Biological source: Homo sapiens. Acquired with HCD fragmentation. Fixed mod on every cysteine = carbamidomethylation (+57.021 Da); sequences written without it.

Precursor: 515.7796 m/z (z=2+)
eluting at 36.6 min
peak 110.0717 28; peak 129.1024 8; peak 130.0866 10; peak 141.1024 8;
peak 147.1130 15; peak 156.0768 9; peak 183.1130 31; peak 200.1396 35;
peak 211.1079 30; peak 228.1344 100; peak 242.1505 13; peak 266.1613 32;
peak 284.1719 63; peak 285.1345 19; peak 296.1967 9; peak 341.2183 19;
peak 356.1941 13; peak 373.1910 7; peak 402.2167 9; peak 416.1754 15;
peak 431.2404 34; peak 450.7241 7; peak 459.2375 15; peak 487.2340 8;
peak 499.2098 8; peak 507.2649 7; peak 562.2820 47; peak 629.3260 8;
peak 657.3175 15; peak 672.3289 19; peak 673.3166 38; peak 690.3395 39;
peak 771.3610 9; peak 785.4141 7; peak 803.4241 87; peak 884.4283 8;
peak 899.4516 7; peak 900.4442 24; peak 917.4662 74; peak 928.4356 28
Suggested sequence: INLQMFHK (almost certain, 99%)
Molecular formula: C47H75N13O11S
Monoisotopic mass: 1029.5430 Da
Precursor error: +1.6 ppm
Bond coverage: 7 of 7
Protein's organism: Homo sapiens
Precursor neutral mass: 1029.545 Da
Order taken from the database: none
Fragment matches:
peak 110.0717 28 = imm. H; peak 129.1024 8 = y1-H2O; peak 130.0866 10 = y1-NH3; peak 141.1024 8 = unknown;
peak 147.1130 15 = y1; peak 156.0768 9 = unknown; peak 183.1130 31 = unknown; peak 200.1396 35 = a2;
peak 211.1079 30 = b2-NH3; peak 228.1344 100 = b2; peak 242.1505 13 = internal LQ; peak 266.1613 32 = y2-H2O;
peak 284.1719 63 = y2; peak 285.1345 19 = internal FH; peak 296.1967 9 = unknown; peak 341.2183 19 = b3;
peak 356.1941 13 = internal NLQ; peak 373.1910 7 = internal LQM; peak 402.2167 9 = y6²⁺; peak 416.1754 15 = internal MFH;
peak 431.2404 34 = y3; peak 450.7241 7 = y7-NH3²⁺; peak 459.2375 15 = y7²⁺; peak 487.2340 8 = internal NLQM;
peak 499.2098 8 = unknown; peak 507.2649 7 = prec-NH3²⁺; peak 562.2820 47 = y4; peak 629.3260 8 = unknown;
peak 657.3175 15 = unknown; peak 672.3289 19 = unknown; peak 673.3166 38 = y5-NH3; peak 690.3395 39 = y5;
peak 771.3610 9 = unknown; peak 785.4141 7 = unknown; peak 803.4241 87 = y6; peak 884.4283 8 = unknown;
peak 899.4516 7 = unknown; peak 900.4442 24 = y7-NH3; peak 917.4662 74 = y7; peak 928.4356 28 = unknown